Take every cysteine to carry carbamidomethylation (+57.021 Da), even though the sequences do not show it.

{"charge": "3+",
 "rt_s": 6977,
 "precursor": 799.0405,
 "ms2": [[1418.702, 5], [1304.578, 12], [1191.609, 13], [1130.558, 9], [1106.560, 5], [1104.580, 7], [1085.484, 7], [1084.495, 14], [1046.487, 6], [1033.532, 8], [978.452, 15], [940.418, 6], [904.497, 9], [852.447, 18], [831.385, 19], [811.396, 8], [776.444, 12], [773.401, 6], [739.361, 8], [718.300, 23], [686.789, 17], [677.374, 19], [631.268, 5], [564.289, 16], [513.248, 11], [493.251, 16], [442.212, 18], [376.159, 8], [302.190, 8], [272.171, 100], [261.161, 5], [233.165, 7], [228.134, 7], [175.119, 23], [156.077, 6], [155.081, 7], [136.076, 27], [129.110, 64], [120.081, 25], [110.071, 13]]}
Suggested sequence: VPEAQTGQASDYGLFLSDEDPR - fairly high, 90%
Modified residues: none; Monoisotopic mass: 2394.0975 Da; Precursor mass error: +0.9 ppm; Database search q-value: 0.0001; Taxon: Homo sapiens
Peak annotations:
120.081  Imm-F
136.076  Imm-Y
175.119  y1
233.165  internal-LF-CO
261.161  internal-LF
272.171  y2
631.268  y5
718.300  y6
811.396  b8
831.385  y7
978.452  y8
1084.495  b11
1130.558  y10-H2O
1304.578  b13

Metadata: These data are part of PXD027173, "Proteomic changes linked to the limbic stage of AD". The sample was sourced from Homo sapiens. Sample conditions: material: brain tissue, entorhinal cortex; clinical group: Alzheimer's disease (Braak stage III-IV); extract: NAS-d3 chemical acetylation, unenriched peptides (global proteome and acetylome). The protein sample was treated with trypsin for digestion. The instrument in this experiment was Q Exactive HF; ions were fragmented by HCD.